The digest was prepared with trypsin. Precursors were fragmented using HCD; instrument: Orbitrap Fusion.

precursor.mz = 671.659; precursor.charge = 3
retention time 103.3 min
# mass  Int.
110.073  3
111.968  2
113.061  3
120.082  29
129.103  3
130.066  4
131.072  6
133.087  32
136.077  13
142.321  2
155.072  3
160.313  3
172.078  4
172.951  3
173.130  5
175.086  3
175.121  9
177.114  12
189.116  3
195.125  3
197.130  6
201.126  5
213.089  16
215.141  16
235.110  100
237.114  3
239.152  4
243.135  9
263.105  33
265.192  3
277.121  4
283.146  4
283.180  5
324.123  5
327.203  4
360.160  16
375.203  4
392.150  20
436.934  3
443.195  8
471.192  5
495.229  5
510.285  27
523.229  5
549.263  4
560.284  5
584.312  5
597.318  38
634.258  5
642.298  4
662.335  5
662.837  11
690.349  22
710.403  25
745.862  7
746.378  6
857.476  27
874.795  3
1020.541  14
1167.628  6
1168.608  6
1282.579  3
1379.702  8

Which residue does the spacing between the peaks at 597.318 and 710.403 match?
Between the peaks lies a gap of 113.085, matching leucine or isoleucine (L/I), for which the residue mass is 113.084.

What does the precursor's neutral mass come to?
2011.955 Da, calculated as (m/z − 1.00728) × 3.

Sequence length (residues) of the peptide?
Residues: 16.

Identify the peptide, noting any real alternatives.
DFEIEPDFYFLSPTHR (99%)

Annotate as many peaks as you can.
a2 at 235.11, y5 at 597.32, b2 at 263.11, imm. F at 120.08, y7 at 857.48, y4 at 510.29, y6 at 710.40, y11++ at 690.35, b3 at 392.15, int(PDF) at 360.16, int(PD) at 213.09, int(EI-CO) at 215.14, y8 at 1020.54, imm. Y at 136.08, y1 at 175.12, int(EI) at 243.14, y11 at 1379.70, y12-H2O++ at 745.86, int(LS-CO) at 173.13, int(LS) at 201.13, y9++ at 584.31, int(PDFY) at 523.23, int(FE) at 277.12, imm. H at 110.07

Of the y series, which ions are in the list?
y1, y4, y5, y6, y7, y8, y9 and y11.